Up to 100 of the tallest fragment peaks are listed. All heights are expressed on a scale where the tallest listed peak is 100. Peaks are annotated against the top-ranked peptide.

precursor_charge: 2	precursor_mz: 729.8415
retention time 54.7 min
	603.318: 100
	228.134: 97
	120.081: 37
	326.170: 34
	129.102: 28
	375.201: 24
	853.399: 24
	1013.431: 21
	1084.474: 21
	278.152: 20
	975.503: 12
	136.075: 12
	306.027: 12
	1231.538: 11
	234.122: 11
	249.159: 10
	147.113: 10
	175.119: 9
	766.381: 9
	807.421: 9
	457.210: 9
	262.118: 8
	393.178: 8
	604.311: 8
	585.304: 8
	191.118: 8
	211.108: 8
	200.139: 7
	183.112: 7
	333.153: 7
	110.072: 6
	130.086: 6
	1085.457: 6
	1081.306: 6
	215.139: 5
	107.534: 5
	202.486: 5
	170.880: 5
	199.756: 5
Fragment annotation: 147.113: y1 | 278.152: y2 | 393.178: y3 | 603.318: y5 | 766.381: y6 | 853.399: y7 | 1013.431: y8 | 1084.474: y9 | 1231.538: y10 | 228.134: b2 | 375.201: b3 | 129.102: y1-H2O | 130.086: y1-NH3 | 585.304: y5-H2O | 211.108: b2-NH3 | 200.139: a2 | 234.122: internal NF-CO | 262.118: internal NF | 326.170: internal PLD | 333.153: internal NFA | 457.210: internal PLDM | 120.081: immonium F | 136.075: immonium Y
Likeliest peptide: INFAC[Carbamidomethyl]SYPLDMK (secure, 99%)
Formula: C65H99N15O19S2; Share of listed intensity explained: 81%; Bonds covered: 9 of 11; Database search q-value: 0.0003; Protein's organism: Homo sapiens; Observed mass: 1457.668 Da; Stretches of unproven order: I1-N2, P8-L9

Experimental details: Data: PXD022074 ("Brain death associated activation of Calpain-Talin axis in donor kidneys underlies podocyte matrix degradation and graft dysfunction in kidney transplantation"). Origin (species): Homo sapiens. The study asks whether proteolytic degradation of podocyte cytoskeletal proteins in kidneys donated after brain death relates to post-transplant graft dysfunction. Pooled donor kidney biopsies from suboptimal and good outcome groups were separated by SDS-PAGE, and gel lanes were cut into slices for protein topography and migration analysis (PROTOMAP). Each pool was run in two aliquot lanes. Conditions of this sample: run type: fraction series; material: kidney cortex biopsy, pooled; fraction: gel slice 04. For digestion, trypsin was used. Run on Q Exactive HF.